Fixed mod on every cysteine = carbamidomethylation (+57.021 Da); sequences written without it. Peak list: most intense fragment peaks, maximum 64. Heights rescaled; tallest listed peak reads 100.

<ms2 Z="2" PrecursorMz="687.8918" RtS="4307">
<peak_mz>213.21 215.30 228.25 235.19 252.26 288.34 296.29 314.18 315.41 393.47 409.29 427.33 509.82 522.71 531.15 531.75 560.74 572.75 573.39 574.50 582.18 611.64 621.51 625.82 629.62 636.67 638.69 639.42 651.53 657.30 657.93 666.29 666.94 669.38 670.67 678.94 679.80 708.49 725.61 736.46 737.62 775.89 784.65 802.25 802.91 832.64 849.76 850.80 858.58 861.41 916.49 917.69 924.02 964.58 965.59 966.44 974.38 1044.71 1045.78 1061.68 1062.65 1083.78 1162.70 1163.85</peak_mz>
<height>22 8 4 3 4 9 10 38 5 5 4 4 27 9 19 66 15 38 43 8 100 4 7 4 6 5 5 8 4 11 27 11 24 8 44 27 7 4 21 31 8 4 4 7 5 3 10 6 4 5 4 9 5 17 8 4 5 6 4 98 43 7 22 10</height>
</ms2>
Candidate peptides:
  VLTPDLYNK[+43.0058]LR - probable
Modifications: carbamylation on K9 | Elemental formula: C62H103N17O18 | Calculated mass: 1373.7667 Da | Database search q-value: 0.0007 | Measured neutral mass: 1373.769 Da | Residues the ladder does not order: V1-L2, D5-L6, L10-R11
Fragment matches:
ion	m/z
y2	288.34
y4	573.39
y5	736.46
y7	964.58
y8	1061.68
y8²⁺	531.75
y9	1162.70
y9²⁺	582.18
b2	213.21
b3	314.18
b6	639.42
b8	916.49
b3-H2O	296.29
b6-H2O	621.51
parent-H2O²⁺	678.94
y4 iso1	574.50
y5 iso1	737.62
y7 iso1	965.59
y8 iso1	1062.65
y9 iso1	1163.85

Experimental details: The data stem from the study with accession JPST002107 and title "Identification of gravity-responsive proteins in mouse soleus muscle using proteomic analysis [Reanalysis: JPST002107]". Species of origin: Mus musculus. Sample details: strain: C57BL/6J; material: soleus muscle; treatment: spaceflight. The digesting enzyme was trypsin. Tandem mass spectra were obtained on LTQ Orbitrap Elite. Fragment m/z values are accurate only to about 0.5.